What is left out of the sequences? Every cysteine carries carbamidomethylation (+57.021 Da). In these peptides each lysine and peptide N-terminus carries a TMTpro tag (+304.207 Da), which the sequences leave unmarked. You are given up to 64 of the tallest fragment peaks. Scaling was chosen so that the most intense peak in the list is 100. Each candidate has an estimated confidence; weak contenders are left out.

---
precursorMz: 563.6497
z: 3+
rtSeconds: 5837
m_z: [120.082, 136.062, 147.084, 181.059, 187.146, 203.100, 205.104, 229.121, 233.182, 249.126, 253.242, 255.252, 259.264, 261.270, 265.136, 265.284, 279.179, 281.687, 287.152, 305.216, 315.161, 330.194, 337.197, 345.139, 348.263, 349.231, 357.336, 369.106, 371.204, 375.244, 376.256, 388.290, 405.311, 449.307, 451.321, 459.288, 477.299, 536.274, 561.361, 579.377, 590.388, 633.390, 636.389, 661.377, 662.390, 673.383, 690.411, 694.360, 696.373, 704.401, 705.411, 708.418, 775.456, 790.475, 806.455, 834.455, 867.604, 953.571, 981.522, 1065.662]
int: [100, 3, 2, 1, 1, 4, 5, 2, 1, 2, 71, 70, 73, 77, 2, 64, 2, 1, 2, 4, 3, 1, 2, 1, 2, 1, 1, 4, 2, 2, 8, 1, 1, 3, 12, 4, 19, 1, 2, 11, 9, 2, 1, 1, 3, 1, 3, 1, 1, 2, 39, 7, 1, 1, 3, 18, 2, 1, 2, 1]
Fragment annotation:
451.32 → y(1)
579.38 → y(2)
708.42 → y(3)
376.26 → b(1)
477.30 → b(2)
590.39 → b(3)
705.41 → b(4)
834.46 → b(5)
981.52 → b(6)
690.41 → y(3)-H2O
459.29 → b(2)-H2O
449.31 → a(2)
806.46 → a(5)
120.08 → imm F
305.22 → cleaved tag
Interpretation: ATIDEFEQK [confident, 99%]
Mods: only the fixed ones
Elemental formula: C63[13C]14H123N13[15N]4O24
Precursor mass error: -0.3 ppm
Intensity explained: 36%
Backbone bonds with an ion: 8 of 8
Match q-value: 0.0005
Protein match: Condensin complex subunit 1 (Ncapd2, A0A9J7GFE8)
Location: 1270-1278
Organism: Cricetulus griseus
Neutral mass: 1687.927 Da
Stretches of unproven order: none

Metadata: Taxon: Cricetulus griseus. Recorded for this sample: run type: fraction series; strain: CHO-K1 GS; material: cells; extract: tryptic peptides, high pH reversed-phase fraction; fraction: fraction 2. The sample was digested using trypsin. Which instrument? timsTOF Pro.